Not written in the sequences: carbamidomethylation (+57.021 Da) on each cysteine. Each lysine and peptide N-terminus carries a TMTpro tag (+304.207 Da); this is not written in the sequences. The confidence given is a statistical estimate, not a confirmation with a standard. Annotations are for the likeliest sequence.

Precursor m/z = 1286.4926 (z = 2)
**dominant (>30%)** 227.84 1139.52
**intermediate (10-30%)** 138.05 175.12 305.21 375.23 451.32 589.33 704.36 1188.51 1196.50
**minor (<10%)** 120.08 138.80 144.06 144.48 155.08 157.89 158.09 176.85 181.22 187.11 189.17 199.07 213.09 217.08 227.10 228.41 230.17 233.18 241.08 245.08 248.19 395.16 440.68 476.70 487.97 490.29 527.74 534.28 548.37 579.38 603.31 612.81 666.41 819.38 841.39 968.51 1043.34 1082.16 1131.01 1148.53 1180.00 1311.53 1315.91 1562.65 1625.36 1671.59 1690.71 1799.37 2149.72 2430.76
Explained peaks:
ion	m/z
Imm-F	120.08
y1-NH3	158.09
y1	175.12
intact tag	305.21
y3	375.23
b2	534.28
y5	589.33
b3-H3PO4	603.31
y6	704.36
y7	819.38
y10	1196.50
y11	1311.53
Top hit: NDS(+79.97)LS(+79.97)S(+79.97)LDFDDDDVDLSR (98%)
Modified residues: phosphorylation on S3, phosphorylation on S5 and phosphorylation on S6
Elemental formula: C90[13C]7H154N23[15N]2O50P3
Calculated mass: 2570.9665 Da
Taxon: Homo sapiens
Order not fixed by the main ion series: N1-D2, S3-L7, F9-D11, V14-D15, L16-S17

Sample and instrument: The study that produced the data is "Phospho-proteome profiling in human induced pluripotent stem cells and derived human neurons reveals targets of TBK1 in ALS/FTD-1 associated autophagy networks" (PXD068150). The sample was sourced from Homo sapiens. The sample: method: TMTpro 18-plex, Orbitrap HCD MS2. Digest: trypsin. MS/MS fragmentation: HCD.